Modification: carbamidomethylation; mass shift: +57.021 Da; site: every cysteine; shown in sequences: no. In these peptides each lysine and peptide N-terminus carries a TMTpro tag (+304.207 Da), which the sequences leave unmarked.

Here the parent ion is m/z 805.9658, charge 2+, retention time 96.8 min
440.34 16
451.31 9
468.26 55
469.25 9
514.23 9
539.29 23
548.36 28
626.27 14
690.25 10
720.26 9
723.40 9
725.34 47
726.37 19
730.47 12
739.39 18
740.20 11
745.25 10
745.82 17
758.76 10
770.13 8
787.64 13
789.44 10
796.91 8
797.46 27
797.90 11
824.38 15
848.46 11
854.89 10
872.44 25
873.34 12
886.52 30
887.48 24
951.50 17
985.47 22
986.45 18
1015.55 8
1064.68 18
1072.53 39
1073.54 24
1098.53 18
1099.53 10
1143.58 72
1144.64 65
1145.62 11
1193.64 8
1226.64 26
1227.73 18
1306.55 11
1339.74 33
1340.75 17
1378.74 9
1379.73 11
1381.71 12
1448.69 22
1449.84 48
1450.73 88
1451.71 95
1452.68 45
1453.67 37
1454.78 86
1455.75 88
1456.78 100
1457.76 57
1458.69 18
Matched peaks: 1143.58 = y10; 1144.64 = y10 M+1; 468.26 = b1; 725.34 = b4; 1072.53 = y9; 1339.74 = b9; 886.52 = y7; 1226.64 = b8; 872.44 = b5; 1073.54 = y9 M+1; 539.29 = b2; 985.47 = b6; 726.37 = b4 M+1; 739.39 = y6; 1227.73 = b8 M+1; 1098.53 = b7; 1340.75 = b9 M+1; 440.34 = a1; 626.27 = y5; 873.34 = b5 M+1; 740.20 = y6 M+1; 1099.53 = b7 M+1; 469.25 = b1 M+1; 1015.55 = y8; 796.91 = prec-H2O++
Top candidate: YAGEFLLQIPR - 99%
Modifications: only the fixed ones
Calculated monoisotopic mass: 1609.9153 Da
Precursor mass error: +1.1 ppm
Backbone bonds with an ion: 9 of 10
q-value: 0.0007

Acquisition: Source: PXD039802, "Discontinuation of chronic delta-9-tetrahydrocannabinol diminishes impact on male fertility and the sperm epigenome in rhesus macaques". Source organism: Macaca mulatta. Experimental condition: run type: fraction series; material: seminal fluid; mixed conditions: pre-THC, moderate THC, heavy THC and post-discontinuation samples plus pooled reference. Protease used: trypsin. Acquisition was done on Orbitrap Fusion. The fragment scans are low resolution (about ±0.5 m/z).